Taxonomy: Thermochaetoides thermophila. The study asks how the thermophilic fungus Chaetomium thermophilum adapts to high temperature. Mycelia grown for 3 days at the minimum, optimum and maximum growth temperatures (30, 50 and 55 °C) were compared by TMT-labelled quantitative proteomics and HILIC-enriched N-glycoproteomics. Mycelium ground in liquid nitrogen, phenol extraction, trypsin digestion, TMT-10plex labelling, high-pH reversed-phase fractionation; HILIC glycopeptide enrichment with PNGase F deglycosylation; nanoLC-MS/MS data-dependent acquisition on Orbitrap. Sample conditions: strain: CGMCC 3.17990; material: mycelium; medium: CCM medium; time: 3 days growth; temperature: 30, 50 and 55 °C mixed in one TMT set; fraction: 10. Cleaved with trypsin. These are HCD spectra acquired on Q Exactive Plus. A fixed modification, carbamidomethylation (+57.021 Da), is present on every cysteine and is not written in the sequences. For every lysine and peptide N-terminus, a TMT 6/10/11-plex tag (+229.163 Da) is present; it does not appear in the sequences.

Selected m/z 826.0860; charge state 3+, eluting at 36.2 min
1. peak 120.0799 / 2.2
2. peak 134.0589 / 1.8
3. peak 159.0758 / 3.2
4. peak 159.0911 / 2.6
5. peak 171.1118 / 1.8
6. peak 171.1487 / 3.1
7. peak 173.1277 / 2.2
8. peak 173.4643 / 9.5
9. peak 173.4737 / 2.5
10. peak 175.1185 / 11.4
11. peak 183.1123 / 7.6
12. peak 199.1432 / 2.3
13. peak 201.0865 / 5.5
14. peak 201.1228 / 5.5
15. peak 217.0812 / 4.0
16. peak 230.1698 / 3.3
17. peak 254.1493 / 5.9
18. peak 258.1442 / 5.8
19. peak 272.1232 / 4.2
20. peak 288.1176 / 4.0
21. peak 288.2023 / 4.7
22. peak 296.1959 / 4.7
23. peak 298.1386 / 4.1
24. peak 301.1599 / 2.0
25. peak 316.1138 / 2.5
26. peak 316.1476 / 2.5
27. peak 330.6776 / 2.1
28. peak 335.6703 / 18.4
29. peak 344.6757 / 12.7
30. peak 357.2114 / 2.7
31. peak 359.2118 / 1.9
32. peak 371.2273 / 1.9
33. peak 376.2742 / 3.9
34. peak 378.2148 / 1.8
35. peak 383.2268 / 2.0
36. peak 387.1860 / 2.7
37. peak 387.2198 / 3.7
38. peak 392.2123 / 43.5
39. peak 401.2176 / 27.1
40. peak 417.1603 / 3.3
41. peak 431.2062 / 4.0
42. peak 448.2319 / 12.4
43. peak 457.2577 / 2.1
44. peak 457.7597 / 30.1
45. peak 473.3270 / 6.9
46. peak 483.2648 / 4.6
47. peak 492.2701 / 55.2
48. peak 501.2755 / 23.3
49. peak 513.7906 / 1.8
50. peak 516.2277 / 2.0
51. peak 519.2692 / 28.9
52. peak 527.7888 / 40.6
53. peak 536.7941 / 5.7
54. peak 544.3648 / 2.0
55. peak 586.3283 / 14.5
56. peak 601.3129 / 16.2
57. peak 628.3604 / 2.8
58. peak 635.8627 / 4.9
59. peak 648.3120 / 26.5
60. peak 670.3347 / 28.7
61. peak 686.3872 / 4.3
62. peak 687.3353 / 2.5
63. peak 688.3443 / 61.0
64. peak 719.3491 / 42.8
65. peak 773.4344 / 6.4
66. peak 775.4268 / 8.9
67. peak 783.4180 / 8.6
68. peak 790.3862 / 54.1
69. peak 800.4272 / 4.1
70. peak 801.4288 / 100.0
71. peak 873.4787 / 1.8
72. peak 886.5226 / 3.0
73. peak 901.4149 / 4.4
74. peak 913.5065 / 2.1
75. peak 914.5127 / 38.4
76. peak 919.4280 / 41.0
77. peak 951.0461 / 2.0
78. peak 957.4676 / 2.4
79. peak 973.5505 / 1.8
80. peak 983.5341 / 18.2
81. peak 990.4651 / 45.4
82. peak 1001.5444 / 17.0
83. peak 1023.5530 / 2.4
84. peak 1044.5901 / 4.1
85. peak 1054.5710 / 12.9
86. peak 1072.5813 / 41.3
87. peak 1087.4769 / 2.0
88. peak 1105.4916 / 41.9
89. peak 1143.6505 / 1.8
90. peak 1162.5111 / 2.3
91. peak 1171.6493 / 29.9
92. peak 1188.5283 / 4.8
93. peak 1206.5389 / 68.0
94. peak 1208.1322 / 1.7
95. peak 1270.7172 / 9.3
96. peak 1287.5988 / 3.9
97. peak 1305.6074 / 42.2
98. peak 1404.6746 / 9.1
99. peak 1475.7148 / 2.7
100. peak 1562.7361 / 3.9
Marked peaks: 159.0758 is internal-SA, 171.1118 is internal-AV, 171.1487 is internal-VV-CO, 173.1277 is internal-SL-CO, 175.1185 is y1, 183.1123 is internal-SL-H2O, 199.1432 is internal-VV, 201.0865 is internal-AE, 201.1228 is internal-SL, 217.0812 is internal-TD, 230.1698 is intact tag, 258.1442 is internal-SAV, 272.1232 is internal-AEA, 288.1176 is internal-TDA, 288.2023 is y2, 316.1138 is internal-DAE, 316.1476 is y5-NH3²⁺, 357.2114 is internal-SAVV, 359.2118 is b1, 371.2273 is internal-ISAV, 387.1860 is y7-NH3²⁺, 417.1603 is internal-TDAE, 431.2062 is y3-NH3, 448.2319 is y3, 519.2692 is y4, 601.3129 is b4, 648.3120 is y5, 670.3347 is b5-H2O, 688.3443 is b5, 719.3491 is y6, 773.4344 is a6, 783.4180 is b6-H2O, 790.3862 is y7, 801.4288 is b6, 886.5226 is a7, 901.4149 is y8-H2O, 914.5127 is b7, 919.4280 is y8, 973.5505 is a8, 983.5341 is b8-H2O, 990.4651 is y9, 1001.5444 is b8, 1044.5901 is a9, 1054.5710 is b9-H2O, 1072.5813 is b9, 1087.4769 is y10-H2O, 1105.4916 is y10, 1143.6505 is a10, 1171.6493 is b10, 1188.5283 is y11-H2O, 1206.5389 is y11, 1270.7172 is b11, 1287.5988 is y12-H2O, 1305.6074 is y12, 1404.6746 is y13, 1475.7148 is y14, 1562.7361 is y15
Likeliest peptide: EGGQSLISAVVTDAEAAEACLR
Match probability: 99%
Chemical formula: C100[13C]4H175N28[15N]O38S
Error: -4.7 ppm
Cleavages seen: 19 of 21
Neutral mass: 2475.236 Da
Order not shown by the fragments: G2-Q4